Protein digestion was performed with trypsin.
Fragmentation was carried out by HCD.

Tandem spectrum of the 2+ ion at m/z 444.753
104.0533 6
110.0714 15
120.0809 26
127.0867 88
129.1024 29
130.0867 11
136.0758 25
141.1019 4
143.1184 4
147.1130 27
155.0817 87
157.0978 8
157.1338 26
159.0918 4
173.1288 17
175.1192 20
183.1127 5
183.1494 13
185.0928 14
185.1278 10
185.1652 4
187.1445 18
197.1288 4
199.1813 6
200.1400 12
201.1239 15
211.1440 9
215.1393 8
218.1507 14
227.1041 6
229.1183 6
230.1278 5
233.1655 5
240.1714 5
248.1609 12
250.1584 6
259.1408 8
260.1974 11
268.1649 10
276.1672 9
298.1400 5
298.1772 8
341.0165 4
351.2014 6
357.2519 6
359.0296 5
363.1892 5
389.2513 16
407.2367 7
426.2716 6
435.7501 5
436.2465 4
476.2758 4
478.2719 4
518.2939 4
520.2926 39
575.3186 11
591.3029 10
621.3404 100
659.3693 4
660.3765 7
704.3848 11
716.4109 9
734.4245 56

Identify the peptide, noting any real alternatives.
{"GPLTMITR": 0.99}

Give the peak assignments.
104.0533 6 imm(M)
110.0714 15 n/a
120.0809 26 n/a
127.0867 88 a2
129.1024 29 n/a
130.0867 11 n/a
136.0758 25 n/a
141.1019 4 n/a
143.1184 4 n/a
147.1130 27 n/a
155.0817 87 b2
157.0978 8 n/a
157.1338 26 n/a
159.0918 4 n/a
173.1288 17 n/a
175.1192 20 y1
183.1127 5 n/a
183.1494 13 internal PL-CO
185.0928 14 n/a
185.1278 10 n/a
185.1652 4 n/a
187.1445 18 internal LT-CO
197.1288 4 internal LT-H2O
199.1813 6 n/a
200.1400 12 n/a
201.1239 15 n/a
211.1440 9 internal PL
215.1393 8 internal LT
218.1507 14 n/a
227.1041 6 n/a
229.1183 6 n/a
230.1278 5 n/a
233.1655 5 n/a
240.1714 5 a3
248.1609 12 n/a
250.1584 6 b3-H2O
259.1408 8 y2-NH3
260.1974 11 n/a
268.1649 10 b3
276.1672 9 y2
298.1400 5 n/a
298.1772 8 n/a
341.0165 4 n/a
351.2014 6 b4-H2O
357.2519 6 n/a
359.0296 5 n/a
363.1892 5 n/a
389.2513 16 y3
407.2367 7 y7-H2O^2
426.2716 6 n/a
435.7501 5 parent-H2O^2
436.2465 4 n/a
476.2758 4 n/a
478.2719 4 n/a
518.2939 4 n/a
520.2926 39 y4
575.3186 11 n/a
591.3029 10 n/a
621.3404 100 y5
659.3693 4 n/a
660.3765 7 n/a
704.3848 11 n/a
716.4109 9 y6-H2O
734.4245 56 y6

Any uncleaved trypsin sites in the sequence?
There are none.